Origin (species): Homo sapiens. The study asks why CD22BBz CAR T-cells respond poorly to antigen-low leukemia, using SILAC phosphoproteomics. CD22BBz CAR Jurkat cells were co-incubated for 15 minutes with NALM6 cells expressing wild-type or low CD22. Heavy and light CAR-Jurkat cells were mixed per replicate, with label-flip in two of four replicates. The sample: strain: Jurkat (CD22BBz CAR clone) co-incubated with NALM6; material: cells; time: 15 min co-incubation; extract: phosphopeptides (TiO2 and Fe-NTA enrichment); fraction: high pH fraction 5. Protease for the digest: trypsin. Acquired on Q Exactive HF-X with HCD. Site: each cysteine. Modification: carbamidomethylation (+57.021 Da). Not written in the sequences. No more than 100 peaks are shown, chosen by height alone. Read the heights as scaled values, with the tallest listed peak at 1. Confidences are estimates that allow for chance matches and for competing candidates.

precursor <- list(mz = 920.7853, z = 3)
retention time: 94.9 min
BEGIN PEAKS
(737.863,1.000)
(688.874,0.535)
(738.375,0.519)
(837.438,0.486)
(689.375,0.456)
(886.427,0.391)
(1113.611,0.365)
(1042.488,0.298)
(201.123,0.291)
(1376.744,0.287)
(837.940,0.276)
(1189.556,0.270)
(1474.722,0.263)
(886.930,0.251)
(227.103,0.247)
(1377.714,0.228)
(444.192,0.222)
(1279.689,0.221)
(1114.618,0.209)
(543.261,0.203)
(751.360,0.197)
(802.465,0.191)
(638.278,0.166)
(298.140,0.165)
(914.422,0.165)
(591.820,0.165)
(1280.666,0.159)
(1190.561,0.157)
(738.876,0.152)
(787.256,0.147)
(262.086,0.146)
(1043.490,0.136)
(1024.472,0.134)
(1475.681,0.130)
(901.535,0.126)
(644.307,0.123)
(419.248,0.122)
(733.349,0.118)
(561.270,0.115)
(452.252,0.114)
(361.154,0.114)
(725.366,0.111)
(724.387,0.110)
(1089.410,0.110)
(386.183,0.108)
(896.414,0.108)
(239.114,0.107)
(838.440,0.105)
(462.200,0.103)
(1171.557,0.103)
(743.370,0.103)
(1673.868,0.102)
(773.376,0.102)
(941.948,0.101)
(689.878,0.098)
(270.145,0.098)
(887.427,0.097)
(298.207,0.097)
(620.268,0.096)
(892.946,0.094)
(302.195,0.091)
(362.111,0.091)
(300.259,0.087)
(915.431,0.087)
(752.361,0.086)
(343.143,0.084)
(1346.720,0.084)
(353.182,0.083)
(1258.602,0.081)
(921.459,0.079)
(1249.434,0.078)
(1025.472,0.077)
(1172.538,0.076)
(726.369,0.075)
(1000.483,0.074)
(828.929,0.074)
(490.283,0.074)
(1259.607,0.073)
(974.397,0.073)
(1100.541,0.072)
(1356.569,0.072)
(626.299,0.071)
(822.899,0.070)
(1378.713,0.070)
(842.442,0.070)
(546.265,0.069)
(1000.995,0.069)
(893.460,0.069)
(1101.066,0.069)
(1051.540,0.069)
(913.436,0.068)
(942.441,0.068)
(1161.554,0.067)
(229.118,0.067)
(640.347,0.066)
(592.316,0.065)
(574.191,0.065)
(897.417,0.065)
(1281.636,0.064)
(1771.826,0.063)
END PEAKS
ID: TVTCVTVVEPEAPPS[Phospho]PDVLQAATHR[Label:13C(6)] (prob. 95%)
Chemical formula: C109[13C]6H189N32O42PS | Calculated monoisotopic mass: 2759.3297 Da | Precursor mass error: +1.6 ppm | Share of listed intensity explained: 60% | Bonds covered: 12 of 24 | Protein match: PHD and RING finger domain-containing protein 1 (PHRF1, Q9P1Y6) | Position in protein: 959-983
Identified fragments: 201.123: b2+, 227.103: EP internal, 229.118: VE internal, 239.114: TH internal, 262.086: TC internal, 298.140: PEA internal, 343.143: VTC-H2O internal, 361.154: VTC internal, 362.111: PPS[Phospho] internal, 419.248: y3+, 444.192: b4-H2O+, 462.200: b4+, 490.283: y4+, 543.261: b5-H2O+, 561.270: b5+, 574.191: PPS[Phospho]PD internal, 591.820: y11-H3PO4++, 592.316: y11-H3PO4++ isotope, 640.347: y12-H3PO4++, 644.307: b6-H2O+, 688.874: y13-H3PO4++, 689.375: y13-H3PO4++ isotope, 689.878: y13-H3PO4++ 2nd isotope, 724.387: y14-H3PO4++, 737.863: y13++, 743.370: b7-H2O+, 773.376: y14++, 802.465: y7+, 837.438: y16-H3PO4++, 837.940: y16-H3PO4++ isotope, 838.440: y16-H3PO4++ 2nd isotope, 842.442: b8-H2O+, 886.427: y16++, 886.930: y16++ isotope, 887.427: y16++ 2nd isotope, 901.535: y8+, 941.948: y17-H2O++, 942.441: y17-H2O++ isotope, 1000.483: y18++, 1051.540: y20-H3PO4++, 1100.541: y20++, 1101.066: y21-H3PO4++, 1113.611: y10+, 1114.618: y10+ isotope, 1279.689: y12-H3PO4+, 1376.744: y13-H3PO4+, 1474.722: y13+, 1673.868: y16-H3PO4+, 1771.826: y16+